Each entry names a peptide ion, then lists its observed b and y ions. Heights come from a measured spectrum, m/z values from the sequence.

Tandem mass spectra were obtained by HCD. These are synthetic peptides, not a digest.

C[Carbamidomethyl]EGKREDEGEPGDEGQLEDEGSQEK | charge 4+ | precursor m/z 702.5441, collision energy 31
mz:147.113 ab:23 y1
mz:276.155 ab:6 y2
mz:290.081 ab:9 b2
mz:404.214 ab:7 y3
mz:487.197 ab:7 b13^3+
mz:491.246 ab:15 y4
mz:517.735 ab:9 y9^2+
mz:548.267 ab:57 y5
mz:595.741 ab:6 b10^2+
mz:672.778 ab:15 b12^2+
mz:677.310 ab:43 y6
mz:730.291 ab:67 b13^2+
mz:760.341 ab:21 b6
mz:792.337 ab:100 y7
mz:794.813 ab:53 b14^2+
mz:823.323 ab:26 b15^2+
mz:873.869 ab:9 y16^2+
mz:887.353 ab:74 b16^2+
mz:921.380 ab:84 y8
mz:1034.464 ab:33 y9
mz:1190.474 ab:8 b10

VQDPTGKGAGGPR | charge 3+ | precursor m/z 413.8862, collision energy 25
mz:175.119 ab:1 y1
mz:193.611 ab:1 y4^2+
mz:228.134 ab:19 b2
mz:272.172 ab:1 y2
mz:321.688 ab:1 y7^2+
mz:329.193 ab:1 y3
mz:343.161 ab:9 b3
mz:350.198 ab:4 y8^2+
mz:363.693 ab:1 b7^2+
mz:386.215 ab:5 y4
mz:400.722 ab:8 y9^2+
mz:449.249 ab:100 y10^2+
mz:457.252 ab:2 y5
mz:506.762 ab:79 y11^2+
mz:514.273 ab:18 y6
mz:541.262 ab:1 b5
mz:570.791 ab:30 y12^2+
mz:598.283 ab:1 b6
mz:642.368 ab:2 y7
mz:699.390 ab:8 y8
mz:726.378 ab:1 b7
mz:783.400 ab:1 b8
mz:800.437 ab:4 y9
mz:897.490 ab:3 y10

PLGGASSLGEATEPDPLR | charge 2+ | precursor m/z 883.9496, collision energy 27
mz:175.119 ab:26 y1
mz:211.144 ab:34 b2
mz:268.166 ab:22 b3
mz:325.187 ab:21 b4
mz:385.256 ab:100 y3
mz:396.224 ab:31 b5
mz:483.256 ab:8 b6
mz:570.288 ab:10 b7
mz:597.336 ab:41 y5
mz:683.372 ab:9 b8
mz:726.378 ab:7 y6
mz:827.426 ab:19 y7
mz:898.463 ab:23 y8
mz:1084.527 ab:27 y10
mz:1170.564 ab:9 b13